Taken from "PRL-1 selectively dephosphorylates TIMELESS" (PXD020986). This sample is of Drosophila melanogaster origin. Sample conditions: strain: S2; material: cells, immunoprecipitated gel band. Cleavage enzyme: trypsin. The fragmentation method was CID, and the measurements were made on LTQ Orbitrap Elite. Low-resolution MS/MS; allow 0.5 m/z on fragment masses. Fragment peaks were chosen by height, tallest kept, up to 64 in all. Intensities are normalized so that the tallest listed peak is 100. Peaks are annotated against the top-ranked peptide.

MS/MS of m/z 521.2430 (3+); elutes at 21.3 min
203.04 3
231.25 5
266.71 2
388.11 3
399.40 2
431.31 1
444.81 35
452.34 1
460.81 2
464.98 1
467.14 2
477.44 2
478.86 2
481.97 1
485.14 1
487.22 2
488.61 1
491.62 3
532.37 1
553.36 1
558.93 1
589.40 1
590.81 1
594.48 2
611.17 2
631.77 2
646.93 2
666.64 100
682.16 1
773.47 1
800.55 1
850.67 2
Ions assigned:
- 666.64: y13(2+)
- 444.81: y13(3+)
- 231.25: b2 +TE
- 203.04: a2
Assignment: TEPGSSAAVS[+27.9949]DPC[+57.0215]KK [60%] / TEPGS[+27.9949]SAAVSDPC[+57.0215]KK [15%] / TEPGSS[+27.9949]AAVSDPC[+57.0215]KK [10%]
The peaks do not settle the modification site.